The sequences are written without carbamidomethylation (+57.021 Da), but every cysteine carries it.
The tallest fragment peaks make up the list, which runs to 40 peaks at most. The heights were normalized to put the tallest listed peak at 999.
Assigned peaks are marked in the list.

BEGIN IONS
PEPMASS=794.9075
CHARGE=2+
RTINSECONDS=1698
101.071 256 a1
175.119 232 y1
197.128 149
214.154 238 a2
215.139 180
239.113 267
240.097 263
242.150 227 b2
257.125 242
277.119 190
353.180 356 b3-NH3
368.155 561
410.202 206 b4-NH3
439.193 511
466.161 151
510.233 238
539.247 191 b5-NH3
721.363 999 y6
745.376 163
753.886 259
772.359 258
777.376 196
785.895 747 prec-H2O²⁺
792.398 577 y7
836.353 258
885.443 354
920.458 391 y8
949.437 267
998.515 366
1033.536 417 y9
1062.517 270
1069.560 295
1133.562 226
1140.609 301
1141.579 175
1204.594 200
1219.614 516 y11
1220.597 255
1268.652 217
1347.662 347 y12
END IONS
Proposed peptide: QLQGELQAPGTYQR
How sure: 99%
Formula: C68H109N21O23
Mass error: -0.0 ppm
Matched intensity: 46%
Precursor neutral mass: 1587.800 Da
Order taken from the database: Q1-L2, G4-E5, P9-Q13

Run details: The sample: run type: standard. Tandem mass spectra were obtained by HCD. Origin: chemical peptide synthesis.